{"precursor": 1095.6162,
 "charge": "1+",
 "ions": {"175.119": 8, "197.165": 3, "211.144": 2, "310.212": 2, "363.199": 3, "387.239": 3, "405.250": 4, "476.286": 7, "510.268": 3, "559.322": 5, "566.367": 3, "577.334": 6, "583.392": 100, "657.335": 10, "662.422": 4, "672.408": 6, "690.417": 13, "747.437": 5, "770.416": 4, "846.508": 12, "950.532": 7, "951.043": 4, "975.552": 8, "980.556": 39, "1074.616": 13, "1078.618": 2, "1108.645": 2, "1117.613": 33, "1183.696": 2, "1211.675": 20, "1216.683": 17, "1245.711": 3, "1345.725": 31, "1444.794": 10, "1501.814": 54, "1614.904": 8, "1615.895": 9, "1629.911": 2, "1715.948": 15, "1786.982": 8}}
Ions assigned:
m/z 175.12: y1+ +R
m/z 583.39: y5+
m/z 566.37: y5-NH3+
m/z 310.21: internal PLV
Best match: (ac)-AGNLDPLVVR (prob. 60%); anything else (prob. 40%)

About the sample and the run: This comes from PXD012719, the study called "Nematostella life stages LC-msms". Sampled organism(s): Nematostella vectensis. Enzyme used for proteolysis: trypsin. These spectra were measured on Q Exactive. Processing: isotope clusters collapsed and converted to charge 1; other peaks left as measured.